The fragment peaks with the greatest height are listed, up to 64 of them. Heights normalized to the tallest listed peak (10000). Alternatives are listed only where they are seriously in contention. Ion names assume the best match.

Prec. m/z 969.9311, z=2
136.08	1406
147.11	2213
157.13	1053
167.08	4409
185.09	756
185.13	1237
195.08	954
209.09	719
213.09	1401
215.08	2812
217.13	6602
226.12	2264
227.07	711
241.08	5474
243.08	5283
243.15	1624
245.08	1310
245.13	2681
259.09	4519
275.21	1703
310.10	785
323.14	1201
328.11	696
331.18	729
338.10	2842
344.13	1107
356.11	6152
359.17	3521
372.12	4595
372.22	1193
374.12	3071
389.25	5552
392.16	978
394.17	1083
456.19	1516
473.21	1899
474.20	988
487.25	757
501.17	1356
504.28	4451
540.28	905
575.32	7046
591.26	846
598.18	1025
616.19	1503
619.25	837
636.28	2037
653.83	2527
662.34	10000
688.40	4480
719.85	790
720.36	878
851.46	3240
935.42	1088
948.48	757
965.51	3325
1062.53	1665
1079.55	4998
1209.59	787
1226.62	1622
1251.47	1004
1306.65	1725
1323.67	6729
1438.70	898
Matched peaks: 147.11 y1; 275.21 y2; 389.25 y3; 504.28 y4; 575.32 y5; 688.40 y6; 851.46 y7; 965.51 y8; 1079.55 y9; 540.28 y9++; 1226.62 y10; 1323.67 y11; 662.34 y11++; 1438.70 y12; 719.85 y12++; 243.08 b2; 372.12 b3; 501.17 b4; 616.19 b5; 1251.47 b10; 372.22 y3-NH3; 487.25 y4-NH3; 948.48 y8-NH3; 1062.53 y9-NH3; 1209.59 y10-NH3; 1306.65 y11-NH3; 653.83 y11-NH3++; 598.18 b5-H2O; 215.08 a2; 344.13 a3; 157.13 int LA-CO; 185.09 int DP-CO; 185.13 int LA; 213.09 int DP; 217.13 int PF-CO; 227.07 int ED-H2O; 241.08 int EE-H2O; 243.15 int NK; 245.08 int ED; 245.13 int PF; 259.09 int EE; 356.11 int EED-H2O; 359.17 int PFN; 374.12 int EED; 392.16 int NNY; 473.21 int PFNN; 474.20 int DPFN; 636.28 int PFNNY; 136.08 immonium Y; 720.36 y12++ M+1
Proposed sequence: [Gln->pyro-Glu]-QMEEDPFNNYLADNKK
ID confidence: 99%
Alternatives: none found
Chemical formula: C84H123N21O30S; Bonds covered: 14 of 15; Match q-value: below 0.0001; Taxon: Aliivibrio salmonicida; Residues whose order the peaks leave open: Q1-M2

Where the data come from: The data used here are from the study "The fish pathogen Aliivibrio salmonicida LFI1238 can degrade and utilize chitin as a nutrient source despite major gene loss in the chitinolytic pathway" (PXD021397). The sample comes from Aliivibrio salmonicida LFI1238. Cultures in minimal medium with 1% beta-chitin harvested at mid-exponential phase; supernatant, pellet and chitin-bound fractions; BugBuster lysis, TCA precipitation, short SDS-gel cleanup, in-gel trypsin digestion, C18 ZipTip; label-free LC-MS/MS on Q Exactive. The sample: strain: LFI1238; medium: minimal medium with 1% beta-chitin as sole carbon source; time: mid-exponential phase. The proteins were cleaved with trypsin. Peptides were fragmented with HCD and the spectra were recorded on Q Exactive.